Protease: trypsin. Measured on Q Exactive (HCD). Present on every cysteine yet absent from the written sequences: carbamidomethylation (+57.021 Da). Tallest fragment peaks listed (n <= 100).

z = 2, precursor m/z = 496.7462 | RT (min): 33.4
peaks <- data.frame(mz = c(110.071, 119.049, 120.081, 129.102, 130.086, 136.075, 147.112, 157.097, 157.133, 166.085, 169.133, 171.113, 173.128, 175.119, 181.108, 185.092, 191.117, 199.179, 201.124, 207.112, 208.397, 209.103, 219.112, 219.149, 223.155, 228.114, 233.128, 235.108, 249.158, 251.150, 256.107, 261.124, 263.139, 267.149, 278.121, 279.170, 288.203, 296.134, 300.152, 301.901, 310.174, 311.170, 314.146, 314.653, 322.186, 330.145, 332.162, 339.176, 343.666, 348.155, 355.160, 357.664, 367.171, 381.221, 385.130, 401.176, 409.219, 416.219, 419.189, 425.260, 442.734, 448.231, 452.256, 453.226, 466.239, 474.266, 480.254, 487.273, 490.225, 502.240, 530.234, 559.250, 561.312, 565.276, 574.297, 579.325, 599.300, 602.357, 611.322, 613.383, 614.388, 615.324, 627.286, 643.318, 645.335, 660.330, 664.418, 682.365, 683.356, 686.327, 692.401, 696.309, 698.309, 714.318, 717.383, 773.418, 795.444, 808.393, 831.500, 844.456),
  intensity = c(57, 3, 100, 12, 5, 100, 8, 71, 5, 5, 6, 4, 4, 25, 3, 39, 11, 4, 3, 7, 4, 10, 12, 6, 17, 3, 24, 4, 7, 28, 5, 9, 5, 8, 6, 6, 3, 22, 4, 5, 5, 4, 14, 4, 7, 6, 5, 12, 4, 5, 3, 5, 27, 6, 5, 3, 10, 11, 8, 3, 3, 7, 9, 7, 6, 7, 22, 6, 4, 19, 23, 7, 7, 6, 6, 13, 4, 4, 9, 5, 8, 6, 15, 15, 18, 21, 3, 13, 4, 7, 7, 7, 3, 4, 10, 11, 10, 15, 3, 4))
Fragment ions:
m/z 166.085: y1
m/z 279.170: y2
m/z 574.297: y5
m/z 645.335: y6
m/z 808.393: y7
m/z 453.226: y8^2
m/z 185.092: b2
m/z 348.155: b3
m/z 419.189: b4
m/z 714.318: b7
m/z 357.664: b7^2
m/z 330.145: b3-H2O
m/z 401.176: b4-H2O
m/z 559.250: b6-H2O
m/z 696.309: b7-H2O
m/z 157.097: a2
m/z 686.327: a7
m/z 181.108: internal AH-CO
m/z 207.112: internal YA-CO
m/z 209.103: internal AH
m/z 223.155: internal HI-CO
m/z 233.128: internal PY-CO
m/z 235.108: internal YA
m/z 251.150: internal HI
m/z 261.124: internal PY
m/z 296.134: internal SAH
m/z 322.186: internal AHI
m/z 332.162: internal PYA
m/z 367.171: internal ASAH
m/z 409.219: internal SAHI
m/z 490.225: internal PYASA
m/z 627.286: internal PYASAH
m/z 110.071: immonium H
m/z 120.081: immonium F
m/z 136.075: immonium Y
Ranked matches:
1. SPYASAHIF (99%)
Calculated mass: 991.4763 Da
Bonds covered: 6 of 8
Specificity: one end was not made by the enzyme